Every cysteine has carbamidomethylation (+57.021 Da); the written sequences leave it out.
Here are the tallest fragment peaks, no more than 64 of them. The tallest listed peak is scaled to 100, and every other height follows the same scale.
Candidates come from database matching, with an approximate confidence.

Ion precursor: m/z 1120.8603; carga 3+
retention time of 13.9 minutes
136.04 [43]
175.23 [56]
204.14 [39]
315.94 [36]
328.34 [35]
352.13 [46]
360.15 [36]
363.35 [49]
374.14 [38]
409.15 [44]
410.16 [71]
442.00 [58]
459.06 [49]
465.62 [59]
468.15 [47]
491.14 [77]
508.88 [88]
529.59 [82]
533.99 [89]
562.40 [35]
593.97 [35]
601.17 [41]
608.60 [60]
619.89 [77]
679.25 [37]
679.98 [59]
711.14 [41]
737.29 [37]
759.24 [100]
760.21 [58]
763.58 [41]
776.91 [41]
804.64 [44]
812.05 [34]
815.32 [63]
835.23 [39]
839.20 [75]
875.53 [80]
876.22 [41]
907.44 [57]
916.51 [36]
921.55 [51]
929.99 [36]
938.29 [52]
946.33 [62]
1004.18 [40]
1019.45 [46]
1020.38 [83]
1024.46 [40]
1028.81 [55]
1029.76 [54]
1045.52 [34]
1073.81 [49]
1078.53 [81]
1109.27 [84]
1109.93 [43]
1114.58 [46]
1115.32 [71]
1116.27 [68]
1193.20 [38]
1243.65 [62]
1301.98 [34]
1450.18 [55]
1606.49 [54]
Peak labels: 175.23 = y1; 360.15 = y4; 759.24 = y9; 1243.65 = y28++; 1078.53 = y37+++; 374.14 = b4; 562.40 = b6; 875.53 = b10; 938.29 = b21++; 1301.98 = b29++; 1115.32 = prec-H2O+++; 760.21 = y9 isotope
Leading candidate: KSASSTGANAGAGEDGKADAQNGGEAVTVAGGDVGGAR, 90%
Mods: none
Chemical formula: C132H218N46O57
Calculated mass: 3359.5574 Da
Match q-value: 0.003
Protein's organism: Drosophila melanogaster
Observed mass: 3359.559 Da

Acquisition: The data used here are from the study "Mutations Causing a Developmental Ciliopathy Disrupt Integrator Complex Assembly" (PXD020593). Species in the dataset: Drosophila melanogaster and Homo sapiens. The sample: strain: S2. The digestion used trypsin. The mass spectrometer used for acquisition was Orbitrap Fusion. Low-resolution MS/MS; allow 0.5 m/z on fragment masses.